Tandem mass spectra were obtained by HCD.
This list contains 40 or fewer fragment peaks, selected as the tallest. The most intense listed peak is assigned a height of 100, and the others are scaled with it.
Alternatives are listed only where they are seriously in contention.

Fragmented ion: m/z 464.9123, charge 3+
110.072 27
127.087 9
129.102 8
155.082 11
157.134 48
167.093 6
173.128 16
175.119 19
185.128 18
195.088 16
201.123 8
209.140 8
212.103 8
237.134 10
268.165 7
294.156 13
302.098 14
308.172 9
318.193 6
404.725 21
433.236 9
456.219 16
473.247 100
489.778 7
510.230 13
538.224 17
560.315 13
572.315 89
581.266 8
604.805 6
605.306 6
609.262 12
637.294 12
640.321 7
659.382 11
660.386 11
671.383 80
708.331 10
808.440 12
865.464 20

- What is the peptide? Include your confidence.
  LADDLGHVVPNSR
Match confidence: almost certain, 99%

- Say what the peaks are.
  110.07 [imm(H)], 157.13 [a2+], 167.09 [internal GH-CO], 175.12 [y1+], 185.13 [b2+], 195.09 [internal GH], 209.14 [internal HV-CO], 212.10 [internal PN], 237.13 [internal HV], 294.16 [internal GHV], 302.10 [internal ADD], 308.17 [internal LGH], 404.73 [y7++], 433.24 [y8++], 456.22 [y4-NH3+], 473.25 [y4+], 489.78 [y9++], 572.32 [y5+], 604.81 [y11++], 605.31 [y11++ isotope], 640.32 [y12++], 671.38 [y6+], 808.44 [y7+], 865.46 [y8+]

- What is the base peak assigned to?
  For m/z 473.247, the assignment is y4+: the last 4 residues (PNSR), charge 1+.

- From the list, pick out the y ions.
  y1, y4, y5, y6, y7, y8, y9, y11 and y12.

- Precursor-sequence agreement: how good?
  That is an error of -0.5 ppm, since the calculated m/z is 464.9125.

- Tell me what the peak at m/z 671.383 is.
  What appears at m/z 671.383 is y6+, namely the last 6 residues (VVPNSR), charge 1+.